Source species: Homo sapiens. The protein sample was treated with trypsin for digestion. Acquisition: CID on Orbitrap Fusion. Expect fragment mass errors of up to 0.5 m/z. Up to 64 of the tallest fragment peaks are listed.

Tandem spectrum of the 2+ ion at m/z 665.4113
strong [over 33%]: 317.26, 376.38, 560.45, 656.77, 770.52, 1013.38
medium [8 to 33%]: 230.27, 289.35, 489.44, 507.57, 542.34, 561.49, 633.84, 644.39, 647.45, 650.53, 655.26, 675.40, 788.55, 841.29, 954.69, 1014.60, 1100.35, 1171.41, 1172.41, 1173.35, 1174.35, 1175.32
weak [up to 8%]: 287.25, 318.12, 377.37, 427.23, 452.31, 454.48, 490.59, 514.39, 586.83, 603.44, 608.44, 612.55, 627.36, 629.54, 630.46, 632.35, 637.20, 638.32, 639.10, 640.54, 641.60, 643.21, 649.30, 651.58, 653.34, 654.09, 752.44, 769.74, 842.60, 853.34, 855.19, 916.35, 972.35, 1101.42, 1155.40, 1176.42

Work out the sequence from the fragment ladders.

With a charge of 2+, the precursor at m/z 665.4113 amounts to 1328.808 Da as a neutral molecule.

y series read C-terminus first; origin at water plus a proton (19.018):
y1 376.38: +357.36 = K(+229.16)
y2 489.44: +113.06 = L/I
y3 560.45: +71.01 = A
y4 675.40: +114.95 = D
y5 788.55: +113.15 = L/I
Subtract the last y ion from the whole peptide (MH+): 541.27 = possibly R + R, after taking off the terminal +229.16

Stepping through the b ions from the N-terminus, beginning from a proton (1.007):
b1 317.26: +316.25 = S with the terminal +229.16
b3 542.34: +225.08 = a gap that could be P + Q
b5 770.52: +228.18 = a gap that could be D + L/I, or E + V, or M + P, or N + N
b7 954.69: +184.17 = a gap that could be A + L/I, or P + S
From the end of the b ladder to the whole peptide (MH+, less water): 357.11 = K(+229.16)

Combined: [+229.1629]-S[225.08 Da]LDALK[+229.1629]. These steps give only the mass of each gap. Read L as L or I.

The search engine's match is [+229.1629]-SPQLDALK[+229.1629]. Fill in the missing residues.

PQ weighs 225.111, for the gap of 225.08.
The peptide's calculated mass is 1328.807 Da.

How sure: secure
Peak annotations: 289.35 a1; 317.26 b1; 376.38 y1; 377.37 y1 iso1; 489.44 y2; 490.59 y2 iso1; 507.57 y7(2+); 514.39 a3; 542.34 b3; 560.45 y3; 561.49 y3 iso1; 656.77 p-18(2+); 675.40 y4; 752.44 b5-18; 770.52 b5; 788.55 y5; 954.69 b7